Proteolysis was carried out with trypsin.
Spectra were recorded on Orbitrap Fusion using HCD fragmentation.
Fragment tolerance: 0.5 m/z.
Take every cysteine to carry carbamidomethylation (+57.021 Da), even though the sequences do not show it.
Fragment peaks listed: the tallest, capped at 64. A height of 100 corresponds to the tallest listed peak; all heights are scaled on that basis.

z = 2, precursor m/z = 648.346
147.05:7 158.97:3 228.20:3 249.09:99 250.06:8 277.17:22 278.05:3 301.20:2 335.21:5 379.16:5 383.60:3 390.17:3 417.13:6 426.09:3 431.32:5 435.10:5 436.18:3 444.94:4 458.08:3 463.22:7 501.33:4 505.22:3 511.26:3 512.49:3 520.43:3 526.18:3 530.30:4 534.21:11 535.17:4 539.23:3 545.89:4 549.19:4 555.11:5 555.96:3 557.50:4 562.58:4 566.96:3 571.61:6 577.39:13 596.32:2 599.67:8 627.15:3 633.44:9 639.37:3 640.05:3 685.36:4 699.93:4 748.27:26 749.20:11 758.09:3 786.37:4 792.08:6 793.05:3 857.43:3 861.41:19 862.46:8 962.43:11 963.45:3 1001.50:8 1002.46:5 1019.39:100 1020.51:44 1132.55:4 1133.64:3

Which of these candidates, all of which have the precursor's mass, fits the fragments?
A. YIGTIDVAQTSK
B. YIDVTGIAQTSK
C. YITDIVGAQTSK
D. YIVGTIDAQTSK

A, i.e. YIGTIDVAQTSK.

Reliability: 99%
Annotation: y1 (147.05), a2 (249.09), b2 (277.17), y3 (335.21), b4-H2O (417.13), b4 (435.10), y4 (463.22), b5-H2O (530.30), y5 (534.21), y5 isotope (535.17), y6 (633.44), y7 (748.27), y7 isotope (749.20), y8 (861.41), y8 isotope (862.46), y9 (962.43), y9 isotope (963.45), y10-H2O (1001.50), y10 (1019.39), y10 isotope (1020.51)